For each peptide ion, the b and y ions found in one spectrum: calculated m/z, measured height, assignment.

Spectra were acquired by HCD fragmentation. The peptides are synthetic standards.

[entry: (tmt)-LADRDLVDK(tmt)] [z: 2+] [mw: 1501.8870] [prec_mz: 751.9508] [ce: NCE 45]
      idx  m/z (Th) abundance annotation
=======================================
        1    343.25       638       b_1
        2    376.28       999       y_1
        3    400.73       106     b_5++
        4    414.29       330       b_2
        5    487.80       117     y_6++
        6    491.30       234       y_2
        7    506.80        21     b_7++
        8    529.32       893       b_3
        9    545.31        32     y_7++
       10    564.32        32     b_8++
       11    590.37       149       y_3
       12    685.42       213       b_4
       13    703.46       340       y_4
       14    800.45       436       b_5
       15    818.48       149       y_5
       16    913.53        85       b_6
       17    974.58        42       y_6
       18   1012.60       128       b_7
       19   1127.63       638       b_8
//

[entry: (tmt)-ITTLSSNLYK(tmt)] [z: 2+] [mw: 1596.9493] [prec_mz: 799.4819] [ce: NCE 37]
      idx  m/z (Th) abundance annotation
=======================================
        1    343.25       959       b_1
        2    376.28       999       y_1
        3    444.30       539       b_2
        4    539.34       799       y_2
        5    545.35       719       b_3
        6    652.42       360       y_3
        7    658.43       519       b_4
        8    745.47       360       b_5
        9    766.47       260       y_4
       10    832.50       200       b_6
       11    853.50       360       y_5
       12    940.53       619       y_6
       13    946.54       549       b_7
       14   1053.61       260       y_7
       15   1059.62       360       b_8
       16   1154.66       260       y_8
       17   1222.69       170       b_9
       18   1255.71       559       y_9
//

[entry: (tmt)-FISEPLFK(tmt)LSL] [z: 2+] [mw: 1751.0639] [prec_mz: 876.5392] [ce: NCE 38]
      idx  m/z (Th) abundance annotation
=======================================
        1    377.24       999       b_1
        2    490.32       490       b_2
        3    577.35       330       b_3
        4    689.48       230       y_4
        5    706.40       689       b_4
        6    710.93       490     b_8++
        7    767.48       230     b_9++
        8    803.45        80       b_5
        9    810.99       150    b_10++
       10    836.54       190       y_5
       11    916.53       170       b_6
       12    949.63        30       y_6
       13   1046.68       509       y_7
       14   1063.60        90       b_7
       15   1175.72        50       y_8
       16   1262.76       190       y_9
       17   1375.84       100      y_10
//

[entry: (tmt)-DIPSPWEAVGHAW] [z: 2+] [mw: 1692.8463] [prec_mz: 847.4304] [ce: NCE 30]
      idx  m/z (Th) abundance annotation
=======================================
        1    276.13        30       y_2
        2    345.20       230       b_1
        3    413.19       260       y_3
        4    458.28       370       b_2
        5    470.21       340       y_4
        6    555.33        30       b_3
        7    569.28       100       y_5
        8    640.32       110       y_6
        9    642.37       210       b_4
       10    709.87       999    b_11++
       11    745.39       909    b_12++
       12    769.36        20       y_7
       13    925.50        80       b_6
       14   1052.49        40       y_9
       15   1054.54       220       b_7
       16   1125.58       310       b_8
       17   1224.65       280       b_9
       18   1236.58       120      y_11
       19   1281.67       490      b_10
       20   1349.66        30      y_12
//

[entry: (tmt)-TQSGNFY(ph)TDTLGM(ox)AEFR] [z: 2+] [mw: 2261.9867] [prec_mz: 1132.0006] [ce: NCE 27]
      idx  m/z (Th) abundance annotation
=======================================
        1    175.12       250       y_1
        2    322.19       559       y_2
        3    331.22       310       b_1
        4    451.23       130       y_3
        5    459.28       400       b_2
        6    522.27       160       y_4
        7    546.31       290       b_3
        8    603.33       120       b_4
        9    717.37       240       b_5
       10    726.32       300       y_6
       11    839.41       100       y_7
       12    864.44       160       b_6
       13    940.46       999       y_8
       14   1055.48       120       y_9
       15   1107.47       200       b_7
       16   1156.53        90      y_10
       17   1208.52        70       b_8
       18   1323.55       939       b_9
       19   1424.59        50      b_10
       20   1537.68       110      b_11
       21   1546.63        90      y_12
       22   1594.70        60      b_12
       23   1660.67        80      y_13
       24   1717.69        70      y_14
       25   1741.73       120      b_13
       26   1941.81        70      b_15
//

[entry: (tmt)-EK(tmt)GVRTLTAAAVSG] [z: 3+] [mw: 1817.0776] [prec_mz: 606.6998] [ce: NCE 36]
      idx  m/z (Th) abundance annotation
=======================================
        1    163.07       371       y_2
        2    262.14        31       y_3
        3    514.83        10     b_5++
        4    672.42        31     b_8++
        5    707.94       165     b_9++
        6    743.46       731    b_10++
        7    778.98       999    b_11++
        8    828.51       103    b_12++
//

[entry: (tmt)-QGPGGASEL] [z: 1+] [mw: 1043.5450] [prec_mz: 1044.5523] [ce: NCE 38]
      idx  m/z (Th) abundance annotation
=======================================
        1    348.18        20       y_3
        2    358.23       999       b_1
        3    415.25       599       b_2
        4    512.30        60       b_3
        5    569.32       200       b_4
        6    626.35       330       b_5
        7    630.31       120       y_7
        8    687.33       100       y_8
        9    697.38       220       b_6
       10    784.42       130       b_7
       11    913.46       120       b_8
//

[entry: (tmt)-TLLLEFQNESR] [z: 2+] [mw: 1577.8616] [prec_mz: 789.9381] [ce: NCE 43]
      idx  m/z (Th) abundance annotation
=======================================
        1    175.12       769       y_1
        2    262.15       799       y_2
        3    331.22       999       b_1
        4    391.19        80       y_3
        5    444.30       839       b_2
        6    505.24        60       y_4
        7    557.39       919       b_3
        8    633.30       110       y_5
        9    670.47       529       b_4
       10    780.36       380       y_6
       11    799.51       689       b_5
       12    909.41       160       y_7
       13    946.58       160       b_6
       14   1022.49       200       y_8
       15   1135.57       190       y_9
       16   1248.66       170      y_10
//

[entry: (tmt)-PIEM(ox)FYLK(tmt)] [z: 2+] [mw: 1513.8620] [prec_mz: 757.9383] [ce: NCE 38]
      idx  m/z (Th) abundance annotation
=======================================
        1    327.22        50       b_1
        2    376.28       999       y_1
        3    440.31       619       b_2
        4    489.36       549       y_2
        5    569.35       809       b_3
        6    652.42       519       y_3
        7    716.39       110       b_4
        8    863.45        70       b_5
        9    946.53        50       y_5
       10   1026.52        60       b_6
       11   1139.60        60       b_7
//

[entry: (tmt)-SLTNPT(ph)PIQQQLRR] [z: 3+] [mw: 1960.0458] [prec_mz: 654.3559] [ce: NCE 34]
      idx  m/z (Th) abundance annotation
=======================================
        1    175.12       350       y_1
        2    222.66        20     y_3++
        3    317.20        90       b_1
        4    331.22        20       y_2
        5    350.71        20     y_5++
        6    414.74        70     y_6++
        7    430.29       130       b_2
        8    519.81       999     y_8++
        9    531.33       150       b_3
       10    572.36        20       y_4
       11    645.38       559       b_4
       12    658.85        20    y_10++
       13    700.42        20       y_5
       14    742.43        20       b_5
       15    828.48        30       y_6
       16   1038.62        30       y_8
//

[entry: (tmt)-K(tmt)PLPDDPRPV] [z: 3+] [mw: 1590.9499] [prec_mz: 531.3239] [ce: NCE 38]
      idx  m/z (Th) abundance annotation
=======================================
        1    215.14        90       y_2
        2    294.22       120     b_1++
        3    342.74        30     b_2++
        4    399.29       150     b_3++
        5    468.29       999       y_4
        6    505.33       150     b_5++
        7    562.84       819     b_6++
        8    587.43        70       b_1
//